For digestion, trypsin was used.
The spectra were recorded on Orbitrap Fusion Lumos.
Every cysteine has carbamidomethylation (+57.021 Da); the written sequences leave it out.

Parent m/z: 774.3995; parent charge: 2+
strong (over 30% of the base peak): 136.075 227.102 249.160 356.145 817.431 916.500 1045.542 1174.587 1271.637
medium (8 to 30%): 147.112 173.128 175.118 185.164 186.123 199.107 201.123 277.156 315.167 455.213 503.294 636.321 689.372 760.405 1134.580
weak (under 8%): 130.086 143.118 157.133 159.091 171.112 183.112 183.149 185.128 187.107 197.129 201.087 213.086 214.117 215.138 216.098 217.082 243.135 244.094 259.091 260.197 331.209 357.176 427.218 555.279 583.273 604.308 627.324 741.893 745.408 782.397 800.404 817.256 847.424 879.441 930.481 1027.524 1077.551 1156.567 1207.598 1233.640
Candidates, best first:
1. YLPEEVGAWTAGVR: 0.99
Chemical formula: C71H106N18O21 | Matched intensity: 73% | Bonds covered: 10 of 13 | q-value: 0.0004 | Observed mass: 1546.784 Da | Residues whose order the peaks leave open: Y1-L2, T10-A11, G12-V13
Ions assigned:
* 817.431 = y(8)
* 1271.637 = y(12)
* 1045.542 = y(10)
* 356.145 = int PEE
* 916.500 = y(9)
* 136.075 = Y immonium
* 227.102 = int PE
* 1174.587 = y(11)
* 249.160 = a(2)
* 199.107 = int PE-CO
* 689.372 = y(6)
* 636.321 = y(12) 2+
* 760.405 = y(7)
* 175.118 = y(1)
* 503.294 = y(5)
* 455.213 = int PEEV
* 277.156 = b(2)
* 1027.524 = y(10)-H2O
* 159.091 = W immonium
* 583.273 = int PEEVGA
* 331.209 = y(3)
* 1156.567 = y(11)-H2O
* 259.091 = int EE
* 357.176 = int EVGA
* 800.404 = y(8)-NH3